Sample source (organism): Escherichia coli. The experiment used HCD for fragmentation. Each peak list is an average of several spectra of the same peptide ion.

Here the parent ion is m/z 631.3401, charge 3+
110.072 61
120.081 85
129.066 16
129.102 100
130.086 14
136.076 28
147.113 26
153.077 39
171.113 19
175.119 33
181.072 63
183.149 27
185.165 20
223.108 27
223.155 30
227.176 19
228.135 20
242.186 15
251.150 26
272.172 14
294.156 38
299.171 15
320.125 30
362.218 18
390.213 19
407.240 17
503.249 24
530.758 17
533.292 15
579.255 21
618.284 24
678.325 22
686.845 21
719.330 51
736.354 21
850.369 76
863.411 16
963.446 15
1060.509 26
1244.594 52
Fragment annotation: y(1)+ +R = 175.119, y(5)+ = 618.284, y(6)+ +T = 719.330, y(7)+ +M = 850.369, y(9)+ +PI = 1060.509, y(9)++ = 530.758, y(11)+ +PS = 1244.594, y(12)++ +K = 686.845, b(1)+ +(+43.01)-H = 181.072, b(2)+ +I = 294.156, b(3)+ +L = 407.240, a(1)+ = 153.077, int(IL) = 227.176, int(LK) = 242.186, imm. H = 110.072
Leading candidate: (+43.01)-HILLKPSPIMTDEQAR, 99%
Modifications: carbamylation on the N-terminus; Chemical formula: C82H138N24O25S; Calculated mass: 1890.9986 Da; Share of listed intensity explained: 45%; Bonds covered: 10 of 15; Protein match: Chaperone SurA (surA, P0ABZ6); Residues the ladder does not order: P6-S7, P8-I9, D12-A15